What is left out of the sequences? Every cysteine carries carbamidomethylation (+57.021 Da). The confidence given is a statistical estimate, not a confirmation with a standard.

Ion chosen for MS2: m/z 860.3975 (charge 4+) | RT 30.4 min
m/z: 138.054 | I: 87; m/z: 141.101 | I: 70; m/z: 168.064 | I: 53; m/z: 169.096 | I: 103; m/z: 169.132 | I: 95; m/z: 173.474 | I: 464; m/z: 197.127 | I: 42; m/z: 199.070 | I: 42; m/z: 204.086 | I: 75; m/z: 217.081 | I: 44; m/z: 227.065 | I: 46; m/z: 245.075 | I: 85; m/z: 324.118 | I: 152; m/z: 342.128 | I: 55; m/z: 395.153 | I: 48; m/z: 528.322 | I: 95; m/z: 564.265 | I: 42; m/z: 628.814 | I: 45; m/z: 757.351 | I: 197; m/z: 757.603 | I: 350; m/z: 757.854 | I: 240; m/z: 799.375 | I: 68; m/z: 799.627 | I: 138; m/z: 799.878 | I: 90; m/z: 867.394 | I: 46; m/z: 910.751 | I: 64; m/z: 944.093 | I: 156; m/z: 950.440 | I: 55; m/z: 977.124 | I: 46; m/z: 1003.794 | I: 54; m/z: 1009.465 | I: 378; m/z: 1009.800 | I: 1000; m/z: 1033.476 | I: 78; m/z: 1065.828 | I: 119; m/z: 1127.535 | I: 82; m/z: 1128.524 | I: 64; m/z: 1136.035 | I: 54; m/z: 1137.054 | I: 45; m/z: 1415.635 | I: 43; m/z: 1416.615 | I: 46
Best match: EDPAPVTEAEEPKESSEKDDKPEEEDKPQR (high)
Calculated monoisotopic mass: 3437.5594 Da; Precursor mass error: +0.4 ppm; Explained intensity: 53%; Bond coverage: 9 of 29; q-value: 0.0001
Peak assignments: 217.081 a2; 227.065 b2-H2O; 245.075 b2; 324.118 b3-H2O; 342.128 b3; 395.153 b4-H2O; 528.322 y4; 564.265 y9++; 799.375 y28++++; 799.627 y28++++ M+1; 799.878 y28++++ M+2; 867.394 y22+++; 944.093 y24+++; 977.124 y25+++; 1009.465 y26+++; 1009.800 y26+++ M+1; 1127.535 y9; 1136.035 y19++; 1415.635 y24++

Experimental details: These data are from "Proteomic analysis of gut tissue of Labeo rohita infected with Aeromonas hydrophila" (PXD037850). Sample origin: Labeo rohita. Conditions of this sample: material: intestine tissue; treatment: vehicle (PBS injection); time: 48 hours post infection. Cleavage enzyme: trypsin. Acquisition details: instrument Orbitrap Fusion, fragmentation HCD.